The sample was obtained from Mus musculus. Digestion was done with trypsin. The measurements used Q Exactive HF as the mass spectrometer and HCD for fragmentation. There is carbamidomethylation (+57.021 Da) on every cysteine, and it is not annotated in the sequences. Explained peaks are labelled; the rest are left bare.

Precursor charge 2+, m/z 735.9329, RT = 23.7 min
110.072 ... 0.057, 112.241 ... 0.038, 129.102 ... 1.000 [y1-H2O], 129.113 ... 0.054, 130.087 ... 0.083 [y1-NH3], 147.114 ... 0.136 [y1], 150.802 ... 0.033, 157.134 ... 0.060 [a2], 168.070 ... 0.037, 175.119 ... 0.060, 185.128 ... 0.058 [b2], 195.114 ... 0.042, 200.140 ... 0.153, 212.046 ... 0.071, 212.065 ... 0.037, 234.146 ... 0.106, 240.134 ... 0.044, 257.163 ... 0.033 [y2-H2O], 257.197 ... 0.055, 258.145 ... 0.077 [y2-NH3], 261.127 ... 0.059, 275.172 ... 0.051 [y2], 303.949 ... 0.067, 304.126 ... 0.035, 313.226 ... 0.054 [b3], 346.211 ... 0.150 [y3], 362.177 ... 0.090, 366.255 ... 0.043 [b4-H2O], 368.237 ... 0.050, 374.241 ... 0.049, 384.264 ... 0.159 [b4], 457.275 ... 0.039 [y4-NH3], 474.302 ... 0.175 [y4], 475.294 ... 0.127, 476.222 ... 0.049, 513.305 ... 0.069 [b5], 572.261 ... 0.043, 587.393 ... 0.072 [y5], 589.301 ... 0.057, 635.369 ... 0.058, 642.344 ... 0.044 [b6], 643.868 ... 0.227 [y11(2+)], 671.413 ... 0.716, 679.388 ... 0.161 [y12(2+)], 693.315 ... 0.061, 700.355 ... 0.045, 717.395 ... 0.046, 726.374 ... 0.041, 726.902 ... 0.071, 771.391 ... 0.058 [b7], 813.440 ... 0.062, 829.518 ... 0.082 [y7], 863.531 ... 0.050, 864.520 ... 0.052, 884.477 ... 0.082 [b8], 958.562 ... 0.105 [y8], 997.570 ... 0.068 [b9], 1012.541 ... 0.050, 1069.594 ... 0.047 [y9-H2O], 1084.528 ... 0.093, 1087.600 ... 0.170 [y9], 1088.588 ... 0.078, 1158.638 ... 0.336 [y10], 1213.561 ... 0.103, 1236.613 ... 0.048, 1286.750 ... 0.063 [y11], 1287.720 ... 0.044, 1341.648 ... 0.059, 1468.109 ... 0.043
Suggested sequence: IAKAEEELIKAQK (firm)
Modifications: none
Molecular formula: C65H115N17O21
Share of listed intensity explained: 54%
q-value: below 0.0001
Measured neutral mass: 1469.851 Da
Stretches of unproven order: none